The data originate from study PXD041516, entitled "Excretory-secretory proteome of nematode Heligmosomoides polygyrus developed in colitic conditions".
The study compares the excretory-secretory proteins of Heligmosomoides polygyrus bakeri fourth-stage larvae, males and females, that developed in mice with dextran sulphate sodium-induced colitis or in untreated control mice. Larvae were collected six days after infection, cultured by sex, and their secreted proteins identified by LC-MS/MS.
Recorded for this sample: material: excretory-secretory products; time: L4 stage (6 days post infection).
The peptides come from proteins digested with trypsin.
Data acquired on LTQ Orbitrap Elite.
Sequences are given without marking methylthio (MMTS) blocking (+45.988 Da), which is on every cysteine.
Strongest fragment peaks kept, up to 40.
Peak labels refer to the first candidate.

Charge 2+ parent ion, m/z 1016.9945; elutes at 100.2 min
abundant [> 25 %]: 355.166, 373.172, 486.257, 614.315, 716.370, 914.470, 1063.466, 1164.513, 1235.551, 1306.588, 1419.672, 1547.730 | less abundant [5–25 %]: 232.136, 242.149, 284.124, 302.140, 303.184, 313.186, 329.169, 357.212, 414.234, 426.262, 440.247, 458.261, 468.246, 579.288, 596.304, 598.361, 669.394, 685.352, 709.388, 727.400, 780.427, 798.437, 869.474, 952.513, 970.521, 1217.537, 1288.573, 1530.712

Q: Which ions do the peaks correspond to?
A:
- 716.37: y7
- 914.47: y9 +PT
- 1063.47: y10 +C
- 1164.51: y11 +T
- 1235.55: y12 +A
- 1306.59: y13 +A
- 1419.67: y14 +L
- 1547.73: y15 +Q
- 373.17: b4
- 486.26: b5 +I
- 614.32: b6 +Q
- 727.40: b7 +L
- 798.44: b8 +A
- 869.47: b9 +A
- 970.52: b10 +T
- 1217.54: y12-H2O
- 1288.57: y13-H2O
- 1530.71: y15-NH3
- 284.12: b3-H2O
- 468.25: b5-H2O
- 596.30: b6-H2O
- 709.39: b7-H2O
- 780.43: b8-H2O
- 952.51: b10-H2O
- 458.26: a5
- 242.15: internal IQ
- 313.19: internal AIQ
- 357.21: internal ATAI
- 414.23: internal TAIQ

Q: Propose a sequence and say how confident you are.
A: EATAIQLAATCPTPSTQAGR, 99%

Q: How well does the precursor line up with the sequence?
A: Calculation gives m/z 1016.9932, hence an error of +1.3 ppm.

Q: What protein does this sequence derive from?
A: SCP domain-containing protein (A0A8L8JQ17), residues 315 to 334; the same sequence is also encoded elsewhere (other genes: 2).